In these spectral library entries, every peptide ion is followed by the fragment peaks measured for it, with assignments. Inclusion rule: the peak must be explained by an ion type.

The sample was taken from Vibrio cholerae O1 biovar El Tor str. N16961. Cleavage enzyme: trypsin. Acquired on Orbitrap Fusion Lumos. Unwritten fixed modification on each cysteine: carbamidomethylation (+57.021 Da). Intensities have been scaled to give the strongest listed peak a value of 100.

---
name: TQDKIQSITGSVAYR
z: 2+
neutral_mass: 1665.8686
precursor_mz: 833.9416
msms:
  175.119: 12  # y1
  212.103: 3  # b2-H2O
  230.114: 33  # b2
  244.094: 4  # internal QD
  244.129: 25  # internal DK
  321.156: 4  # y2-NH3
  327.130: 3  # b3-H2O
  328.113: 5  # b3-NH3
  338.185: 3  # y2
  345.141: 22  # b3
  357.214: 5  # internal DKI
  372.188: 3  # internal QDK
  409.220: 7  # y3
  456.210: 4  # b4-NH3
  473.237: 13  # b4
  508.288: 3  # y4
  558.327: 5  # a5
  568.310: 17  # b5-H2O
  586.320: 30  # b5
  595.321: 3  # y5
  652.342: 16  # y6
  661.877: 6  # y12++
  714.379: 7  # b6
  719.391: 5  # y13++
  753.390: 38  # y7
  825.433: 6  # parent-NH3++
  866.475: 21  # y8
  953.507: 61  # y9
  1063.556: 11  # y10-H2O
  1064.543: 22  # y10-NH3
  1081.565: 100  # y10
  1194.649: 54  # y11
  1322.747: 7  # y12
  1437.772: 14  # y13
P(correct): 99%